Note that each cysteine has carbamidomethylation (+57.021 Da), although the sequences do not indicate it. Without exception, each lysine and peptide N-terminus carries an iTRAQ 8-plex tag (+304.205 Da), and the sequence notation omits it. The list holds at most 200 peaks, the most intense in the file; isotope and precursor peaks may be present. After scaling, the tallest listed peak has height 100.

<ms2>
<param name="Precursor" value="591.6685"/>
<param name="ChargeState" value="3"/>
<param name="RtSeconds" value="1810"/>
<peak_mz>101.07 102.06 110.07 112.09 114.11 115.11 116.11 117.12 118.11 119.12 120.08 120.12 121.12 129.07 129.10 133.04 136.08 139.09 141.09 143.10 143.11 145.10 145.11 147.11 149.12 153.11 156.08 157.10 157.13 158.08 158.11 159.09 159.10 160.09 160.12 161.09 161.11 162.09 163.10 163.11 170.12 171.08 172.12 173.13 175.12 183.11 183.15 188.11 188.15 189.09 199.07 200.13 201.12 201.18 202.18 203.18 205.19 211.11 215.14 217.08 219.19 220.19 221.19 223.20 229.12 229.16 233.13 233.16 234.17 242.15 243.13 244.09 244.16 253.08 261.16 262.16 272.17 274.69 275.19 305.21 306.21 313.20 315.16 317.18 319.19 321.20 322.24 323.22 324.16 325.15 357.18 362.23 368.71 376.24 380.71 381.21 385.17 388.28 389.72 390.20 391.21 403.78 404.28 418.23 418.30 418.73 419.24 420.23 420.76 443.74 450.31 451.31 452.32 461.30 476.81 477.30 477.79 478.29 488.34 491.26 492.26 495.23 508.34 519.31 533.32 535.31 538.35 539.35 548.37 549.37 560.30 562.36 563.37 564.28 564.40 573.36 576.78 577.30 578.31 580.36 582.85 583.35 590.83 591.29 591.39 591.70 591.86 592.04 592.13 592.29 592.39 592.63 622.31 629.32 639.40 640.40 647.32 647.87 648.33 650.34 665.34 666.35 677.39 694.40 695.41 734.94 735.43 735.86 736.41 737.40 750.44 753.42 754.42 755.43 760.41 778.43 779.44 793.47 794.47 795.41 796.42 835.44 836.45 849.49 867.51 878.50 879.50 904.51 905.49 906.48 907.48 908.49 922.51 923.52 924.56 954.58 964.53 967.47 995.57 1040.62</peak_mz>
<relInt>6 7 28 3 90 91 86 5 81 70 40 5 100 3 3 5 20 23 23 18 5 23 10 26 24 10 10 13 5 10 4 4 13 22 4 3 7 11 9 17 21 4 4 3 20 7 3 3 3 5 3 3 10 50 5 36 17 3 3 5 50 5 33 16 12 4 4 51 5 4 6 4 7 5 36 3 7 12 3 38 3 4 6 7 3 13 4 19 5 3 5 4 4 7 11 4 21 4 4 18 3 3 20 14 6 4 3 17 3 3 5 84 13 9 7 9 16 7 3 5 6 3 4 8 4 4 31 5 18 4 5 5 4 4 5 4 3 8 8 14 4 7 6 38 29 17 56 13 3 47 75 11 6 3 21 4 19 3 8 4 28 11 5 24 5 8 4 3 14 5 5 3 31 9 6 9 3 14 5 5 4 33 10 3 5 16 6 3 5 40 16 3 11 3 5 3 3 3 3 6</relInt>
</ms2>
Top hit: DGTSIGAIDTSK
Match probability: 99%
Also possible: nothing close
Theoretical neutral mass: 1771.9777 Da; Intensity explained: 37%; Bonds covered: 10 of 11; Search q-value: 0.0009; From protein: Citrate synthase (C7M84_012693, A0A423SYM7); Residues: 227-238; Taxon: Penaeus vannamei; Precursor neutral mass: 1771.984 Da; Order not shown by the fragments: G2-T3
Ion assignments:
ion	m/z
y1	451.31
y2	538.35
y3	639.40
y4	754.42
y5	867.51
y7	995.57
y11++	677.39
b1	420.23
b3	578.31
b4	665.34
b5	778.43
b6	835.44
b7	906.48
y2-NH3++	261.16
y4-H2O	736.41
y4-NH3	737.40
y4-H2O++	368.71
y5-H2O	849.49
b3-H2O	560.30
b4-H2O	647.32
b5-H2O	760.41
internal-IGA	242.15
internal-GAID	357.18
reporter ion	114.11
reporter ion	115.11
reporter ion	116.11
reporter ion	117.12
reporter ion	118.11
reporter ion	119.12
reporter ion	120.12
reporter ion	121.12
y1 isotope	452.32
y2 isotope	539.35
y3 isotope	640.40
b4-H2O isotope	648.33
y4 isotope	755.43
b6 isotope	836.45
b7 isotope	907.48
b7 2nd isotope	908.49

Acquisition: The sample comes from Penaeus vannamei. Protein cleavage by trypsin. Acquired on Q Exactive HF.